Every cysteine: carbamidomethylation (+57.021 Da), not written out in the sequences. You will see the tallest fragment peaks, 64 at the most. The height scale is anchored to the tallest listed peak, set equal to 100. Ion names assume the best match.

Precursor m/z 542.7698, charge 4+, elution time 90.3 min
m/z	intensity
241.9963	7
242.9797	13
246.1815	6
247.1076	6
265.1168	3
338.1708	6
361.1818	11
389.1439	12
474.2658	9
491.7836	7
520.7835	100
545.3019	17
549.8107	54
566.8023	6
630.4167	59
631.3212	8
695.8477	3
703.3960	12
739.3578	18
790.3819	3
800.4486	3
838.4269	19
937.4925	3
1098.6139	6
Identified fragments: 474.2658 [y8++] | 566.8023 [y10++ +GQ] | 631.3212 [y11++ +E] | 695.8477 [y12++ +E] | 739.3578 [y13++ +S] | 838.4269 [y15++ +TP]
Sequence: QHLNTPSEEGQTLRDSVEK (prob. 0.90)
Modified residues: none; Chemical formula: C89H146N28O35; Theoretical neutral mass: 2167.0505 Da; Explained intensity: 16%; Bond coverage: 6 of 18; Organism: Pseudomonas putida; Precursor neutral mass: 2167.050 Da; Stretches of unproven order: Q1-N4, T5-P6, G10-Q11, T12-K19

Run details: Sample from Pseudomonas putida KT2440. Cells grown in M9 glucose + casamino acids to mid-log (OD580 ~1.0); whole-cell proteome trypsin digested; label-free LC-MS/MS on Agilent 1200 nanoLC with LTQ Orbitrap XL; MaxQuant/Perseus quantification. The sample: strain: PaW85 (KT2440 isogenic); material: whole cells; genotype: truA deletion; medium: M9 glucose + casamino acids; time: mid-log phase. The proteins were cleaved with trypsin. Acquisition instrument: LTQ Orbitrap XL.